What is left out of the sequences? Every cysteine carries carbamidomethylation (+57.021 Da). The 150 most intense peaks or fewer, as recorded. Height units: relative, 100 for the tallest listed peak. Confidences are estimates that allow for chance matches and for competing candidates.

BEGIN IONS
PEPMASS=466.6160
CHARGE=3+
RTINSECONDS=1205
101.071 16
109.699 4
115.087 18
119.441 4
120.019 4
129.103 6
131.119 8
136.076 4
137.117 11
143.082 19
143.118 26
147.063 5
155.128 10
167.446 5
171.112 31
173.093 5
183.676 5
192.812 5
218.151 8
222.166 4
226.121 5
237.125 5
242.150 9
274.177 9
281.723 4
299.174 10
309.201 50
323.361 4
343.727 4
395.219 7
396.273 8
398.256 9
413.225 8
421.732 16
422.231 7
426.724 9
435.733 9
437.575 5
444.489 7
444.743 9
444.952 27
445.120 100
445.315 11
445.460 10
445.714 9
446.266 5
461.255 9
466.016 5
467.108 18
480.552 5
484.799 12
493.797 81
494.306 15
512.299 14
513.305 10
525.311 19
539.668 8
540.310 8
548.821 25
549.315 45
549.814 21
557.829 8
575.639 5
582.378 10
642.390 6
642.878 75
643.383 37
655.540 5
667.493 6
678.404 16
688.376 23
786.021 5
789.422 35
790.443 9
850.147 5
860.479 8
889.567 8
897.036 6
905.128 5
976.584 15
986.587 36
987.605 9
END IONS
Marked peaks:
- imm. Q, 101.071
- y1-18, 137.117
- a2, 143.118
- y1, 155.128
- b2, 171.112
- int(GIQ), 299.174
- y3, 309.201
- y4, 445.315
- y9^2, 493.797
- y10-17^2, 549.315
- y10-17^2+i, 549.814
- y10^2, 557.829
- y5, 582.378
- y12^2, 642.878
- y12^2+i, 643.383
- y9, 986.587
Sequence: IGIQPGHIHK[Label:13C(6)15N(2)]PGK[Label:13C(6)15N(2)], 0.99
Monoisotopic mass: 1396.8274 Da
Matched intensity: 40%
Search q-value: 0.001
From protein: Succinate--CoA ligase [ADP-forming] subunit alpha (sucD, P0AGF1)
Location: 135-147
Precursor neutral mass: 1396.826 Da
Stretches of unproven order: P5-I8, P11-G12

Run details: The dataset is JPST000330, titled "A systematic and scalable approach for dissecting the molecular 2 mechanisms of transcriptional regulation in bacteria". Derived from Escherichia coli. Enzymatic digestion was performed using trypsin. MS instrument: LTQ Orbitrap Elite | fragmentation: HCD.